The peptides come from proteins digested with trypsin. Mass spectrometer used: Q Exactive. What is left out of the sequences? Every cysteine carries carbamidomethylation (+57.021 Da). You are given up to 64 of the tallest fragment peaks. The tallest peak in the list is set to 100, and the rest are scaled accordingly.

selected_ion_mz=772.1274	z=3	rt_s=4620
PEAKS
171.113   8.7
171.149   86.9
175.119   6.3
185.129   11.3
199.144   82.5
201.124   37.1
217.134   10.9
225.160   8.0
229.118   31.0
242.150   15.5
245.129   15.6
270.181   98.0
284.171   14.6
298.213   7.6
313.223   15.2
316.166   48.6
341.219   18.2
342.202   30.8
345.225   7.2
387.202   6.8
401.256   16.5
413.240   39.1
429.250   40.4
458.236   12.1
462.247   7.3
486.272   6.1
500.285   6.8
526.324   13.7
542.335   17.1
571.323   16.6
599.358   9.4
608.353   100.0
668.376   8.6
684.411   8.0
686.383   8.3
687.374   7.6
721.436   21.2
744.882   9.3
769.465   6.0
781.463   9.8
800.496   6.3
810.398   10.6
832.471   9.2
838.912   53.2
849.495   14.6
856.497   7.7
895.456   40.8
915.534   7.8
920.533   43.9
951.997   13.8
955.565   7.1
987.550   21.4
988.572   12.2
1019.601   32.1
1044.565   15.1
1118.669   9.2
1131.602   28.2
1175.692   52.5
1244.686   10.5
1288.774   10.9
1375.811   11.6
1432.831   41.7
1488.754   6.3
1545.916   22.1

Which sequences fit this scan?
VVAAPFAIIGSIGVVAQIPNIHK
Estimated confidence: very high

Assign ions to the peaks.
608.353 y(5); 270.181 b(3); 171.149 a(2); 199.144 b(2); 1175.692 y(11); 316.166 internal-APF; 920.533 y(8); 1432.831 y(14); 429.250 internal-PFAI; 201.124 internal-SI; 1019.601 y(9); 1545.916 y(15); 721.436 y(6); 341.219 b(4); 542.335 internal-PFAII; 245.129 internal-PF; 242.150 internal-QI; 313.223 a(4); 849.495 y(7); 284.171 y(2); 1375.811 y(13); 185.129 internal-AI; 1288.774 y(12); 217.134 internal-PF-CO; 599.358 internal-PFAIIG; 1118.669 y(10); 832.471 y(7)-NH3; 171.113 internal-VA; 298.213 internal-AII; 462.247 internal-PNIH; 387.202 internal-AAPF; 769.465 b(8)

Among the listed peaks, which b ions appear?
b2, b3, b4 and b8.

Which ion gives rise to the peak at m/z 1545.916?
The m/z 1545.916 peak is y(15), meaning the last 15 residues (IGSIGVVAQIPNIHK), charge 1+.

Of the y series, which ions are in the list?
y2, y5, y6, y7, y8, y9, y10, y11, y12, y13, y14 and y15.

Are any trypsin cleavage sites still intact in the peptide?
No missed sites.